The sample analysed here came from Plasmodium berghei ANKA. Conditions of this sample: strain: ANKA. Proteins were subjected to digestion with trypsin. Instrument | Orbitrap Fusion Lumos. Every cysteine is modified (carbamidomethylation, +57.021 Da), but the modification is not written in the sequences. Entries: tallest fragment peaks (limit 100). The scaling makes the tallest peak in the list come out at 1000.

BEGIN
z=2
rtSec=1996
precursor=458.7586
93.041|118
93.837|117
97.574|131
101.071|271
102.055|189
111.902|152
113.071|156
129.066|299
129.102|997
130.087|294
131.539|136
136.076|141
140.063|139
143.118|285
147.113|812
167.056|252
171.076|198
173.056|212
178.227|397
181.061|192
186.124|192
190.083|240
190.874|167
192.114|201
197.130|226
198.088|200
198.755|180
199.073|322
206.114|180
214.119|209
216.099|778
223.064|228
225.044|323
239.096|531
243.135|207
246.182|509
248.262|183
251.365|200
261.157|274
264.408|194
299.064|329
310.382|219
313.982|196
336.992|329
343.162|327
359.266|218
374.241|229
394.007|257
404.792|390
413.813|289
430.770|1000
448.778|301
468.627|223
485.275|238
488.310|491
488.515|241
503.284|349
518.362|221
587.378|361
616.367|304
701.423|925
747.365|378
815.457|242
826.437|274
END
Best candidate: TNNVEIVK
Est. probability: 0.99
Formula: C39H69N11O14 | Theoretical neutral mass: 915.5025 Da | Error: +0.1 ppm | Bonds covered: 6 of 7 | Protein match: Uncharacterized protein (PBANKA_0804700, A0A509ANA5) | Residues: 1273-1280 | Taxon: Plasmodium berghei | Measured neutral mass: 915.503 Da
Ions assigned: y1 = 147.11; y2 = 246.18; y3 = 359.27; y4 = 488.31; y5 = 587.38; y6 = 701.42; b2 = 216.10; y1-H2O = 129.10; y1-NH3 = 130.09; b2-H2O = 198.09; b2-NH3 = 199.07; int. NVE = 343.16; Imm-E = 102.06